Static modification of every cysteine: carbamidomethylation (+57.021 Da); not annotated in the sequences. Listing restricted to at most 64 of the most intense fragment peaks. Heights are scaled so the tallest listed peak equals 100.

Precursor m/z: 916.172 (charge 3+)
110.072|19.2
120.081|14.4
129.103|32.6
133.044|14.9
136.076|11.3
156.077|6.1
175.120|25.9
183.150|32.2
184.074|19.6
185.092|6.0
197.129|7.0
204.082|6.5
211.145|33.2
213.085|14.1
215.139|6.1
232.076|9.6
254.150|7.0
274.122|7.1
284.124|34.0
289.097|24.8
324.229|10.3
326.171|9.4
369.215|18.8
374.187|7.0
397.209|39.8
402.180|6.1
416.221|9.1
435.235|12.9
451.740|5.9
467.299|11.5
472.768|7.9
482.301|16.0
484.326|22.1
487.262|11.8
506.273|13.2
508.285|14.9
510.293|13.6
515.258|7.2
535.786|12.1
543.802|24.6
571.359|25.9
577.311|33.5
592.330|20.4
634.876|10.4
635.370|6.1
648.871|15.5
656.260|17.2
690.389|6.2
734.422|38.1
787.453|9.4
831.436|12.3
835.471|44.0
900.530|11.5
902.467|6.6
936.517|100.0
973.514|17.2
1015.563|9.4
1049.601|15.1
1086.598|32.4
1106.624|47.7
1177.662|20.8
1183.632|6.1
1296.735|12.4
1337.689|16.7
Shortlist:
  IPDAIPSHLAAPLLCAGITTYSPLVR (confidence 99%)
Mods: only the fixed ones
Elemental formula: C125H204N32O35S
Matched intensity: 80%
Bond coverage: 20 of 25
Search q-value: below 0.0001
Protein: NADP-dependent alcohol dehydrogenase C (NCU04823, V5IN22)
Location: 240-265
Taxon: Neurospora crassa
Order not fixed by the main ion series: I1-P2, P6-H8, P23-V25
Annotation:
y8 936.517
y10 1106.624
y7 835.471
b4 397.209
y6 734.422
PDA internal 284.124
PSHLAA internal 577.311
b2 211.145
b11 1086.598
a2 183.150
y1 175.120
y5 571.359
CAG internal 289.097
b11 2+ 543.802
y4 484.326
y11 1177.662
b12 2+ 592.330
imm H 110.072
a4 369.215
y12 1337.689
a5 482.301
b13 2+ 648.871
y9 1049.601
imm C(cam) 133.044
b10 2+ 508.285
b5 510.293
PSHLA internal 506.273
IPSH internal 435.235
b13 1296.735
b8 831.436
y4-NH3 467.299
imm Y 136.076
PLL internal 324.229
CA internal 232.076
b3 326.171
b10 1015.563
b8 2+ 416.221
b9 2+ 472.768
LC internal 274.122
IT-H2O internal 197.129
CA-CO internal 204.082
LCAG internal 402.180
IT internal 215.139
PS internal 185.092

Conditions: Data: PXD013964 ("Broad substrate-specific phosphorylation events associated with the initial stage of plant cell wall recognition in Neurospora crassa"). The biological material was derived from Neurospora crassa. The sample: strain: FGSC 2489; genotype: wild type; medium: Vogel's salts, pre-grown on 2% sucrose; treatment: D-xylose; dose: 2 mM; time: 2 minute. The enzyme used for digestion was trypsin. Spectra were acquired on Q Exactive.